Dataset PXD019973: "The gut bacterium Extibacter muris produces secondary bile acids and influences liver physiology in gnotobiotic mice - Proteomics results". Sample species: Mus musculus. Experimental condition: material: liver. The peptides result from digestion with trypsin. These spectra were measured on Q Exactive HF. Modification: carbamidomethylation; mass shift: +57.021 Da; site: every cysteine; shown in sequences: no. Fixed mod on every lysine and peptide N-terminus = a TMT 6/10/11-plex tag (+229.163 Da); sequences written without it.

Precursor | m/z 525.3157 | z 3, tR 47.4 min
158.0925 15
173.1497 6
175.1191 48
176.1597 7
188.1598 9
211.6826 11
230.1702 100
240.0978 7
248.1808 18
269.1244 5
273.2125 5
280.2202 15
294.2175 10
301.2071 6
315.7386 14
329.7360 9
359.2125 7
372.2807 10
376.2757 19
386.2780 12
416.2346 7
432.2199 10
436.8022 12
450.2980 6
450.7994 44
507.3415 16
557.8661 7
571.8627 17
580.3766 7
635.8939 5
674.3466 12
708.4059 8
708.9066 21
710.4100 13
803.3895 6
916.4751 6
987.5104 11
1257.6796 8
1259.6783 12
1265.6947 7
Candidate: KALELEQER (very high)
Elemental formula: C63[13C]8H122N16[15N]2O21; Calculated mass: 1572.9241 Da; Backbone bonds with an ion: 8 of 8; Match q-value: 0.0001; Protein match: Radixin (Rdx, P26043); Protein's organism: Mus musculus; Neutral mass: 1572.925 Da
Annotation:
158.0925 15 y(1)-NH3
173.1497 6 ?
175.1191 48 y(1)
176.1597 7 ?
188.1598 9 ?
211.6826 11 ?
230.1702 100 cleaved tag
240.0978 7 ?
248.1808 18 ?
269.1244 5 ?
273.2125 5 ?
280.2202 15 ?
294.2175 10 b(1)^2+
301.2071 6 ?
315.7386 14 ?
329.7360 9 b(2)^2+
359.2125 7 ?
372.2807 10 ?
376.2757 19 ?
386.2780 12 b(3)^2+
416.2346 7 ?
432.2199 10 y(3)
436.8022 12 ?
450.2980 6 ?
450.7994 44 b(4)^2+
507.3415 16 b(5)^2+
557.8661 7 ?
571.8627 17 b(6)^2+
580.3766 7 ?
635.8939 5 b(7)^2+
674.3466 12 y(5)
708.4059 8 ?
708.9066 21 ?
710.4100 13 ?
803.3895 6 y(6)
916.4751 6 y(7)
987.5104 11 y(8)
1257.6796 8 ?
1259.6783 12 ?
1265.6947 7 ?